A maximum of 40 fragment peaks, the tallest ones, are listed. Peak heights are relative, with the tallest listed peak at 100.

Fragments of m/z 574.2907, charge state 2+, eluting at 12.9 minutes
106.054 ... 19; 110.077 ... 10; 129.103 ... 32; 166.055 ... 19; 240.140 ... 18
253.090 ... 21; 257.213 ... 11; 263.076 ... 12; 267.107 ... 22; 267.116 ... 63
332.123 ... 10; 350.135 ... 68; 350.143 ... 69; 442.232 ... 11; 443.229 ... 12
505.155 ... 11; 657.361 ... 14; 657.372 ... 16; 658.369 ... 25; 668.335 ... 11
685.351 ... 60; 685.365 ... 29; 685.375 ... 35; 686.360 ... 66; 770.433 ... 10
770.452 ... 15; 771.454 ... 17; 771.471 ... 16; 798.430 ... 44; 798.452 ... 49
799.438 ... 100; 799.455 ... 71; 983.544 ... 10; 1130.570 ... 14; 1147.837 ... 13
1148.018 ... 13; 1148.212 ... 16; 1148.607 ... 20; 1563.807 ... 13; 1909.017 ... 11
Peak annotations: 166.055 y1 | 253.090 y2 | 332.123 y3-H2O | 350.135 y3 | 443.229 b4 | 657.372 a6 | 668.335 b6-NH3 | 685.365 b6 | 770.452 a7 | 798.452 b7
Call: RQASIELPSM(ox), 99%
Theoretical neutral mass: 1146.5703 Da; Intensity explained: 23%; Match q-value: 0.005; From protein: Lymphocyte-specific protein 1 (LSP1, P33241); Organism: Homo sapiens; Measured neutral mass: 1146.567 Da

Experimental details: The sample analysed here came from Homo sapiens. Sample conditions: run type: fraction series; strain: IHW09084; material: HLA-homozygous B lymphoblastoid cells; medium: RPMI with 15% fetal bovine serum and sodium pyruvate; extract: HLA-DQ-bound peptides (SPVL3 antibody affinity eluate); fraction: RP-HPLC fraction 21. Peptides analyzed as is, no protease digest. Mass spectrometer: TripleTOF 5600.